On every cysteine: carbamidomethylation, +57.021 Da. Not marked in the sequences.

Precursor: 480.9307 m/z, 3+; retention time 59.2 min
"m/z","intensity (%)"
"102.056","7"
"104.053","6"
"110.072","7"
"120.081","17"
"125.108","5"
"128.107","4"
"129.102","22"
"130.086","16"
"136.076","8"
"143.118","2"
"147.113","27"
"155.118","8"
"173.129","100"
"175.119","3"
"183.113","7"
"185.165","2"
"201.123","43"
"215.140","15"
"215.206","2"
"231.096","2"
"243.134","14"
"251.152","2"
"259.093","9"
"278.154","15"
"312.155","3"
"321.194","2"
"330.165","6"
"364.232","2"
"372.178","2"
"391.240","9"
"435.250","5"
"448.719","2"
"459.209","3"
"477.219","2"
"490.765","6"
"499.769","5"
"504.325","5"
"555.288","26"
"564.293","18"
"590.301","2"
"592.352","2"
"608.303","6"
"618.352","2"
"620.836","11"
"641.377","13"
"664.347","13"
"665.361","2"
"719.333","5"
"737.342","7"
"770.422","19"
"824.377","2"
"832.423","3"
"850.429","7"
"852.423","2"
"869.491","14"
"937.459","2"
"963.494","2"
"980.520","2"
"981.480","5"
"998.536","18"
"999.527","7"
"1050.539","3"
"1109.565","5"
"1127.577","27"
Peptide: no reliable match
Observed mass: 1439.770 Da

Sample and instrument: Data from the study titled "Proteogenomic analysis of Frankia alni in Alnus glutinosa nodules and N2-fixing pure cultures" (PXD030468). The sample: organism: Frankia alni; strain: ACN14a. The peptides result from digestion with trypsin. The data come from Q Exactive HF.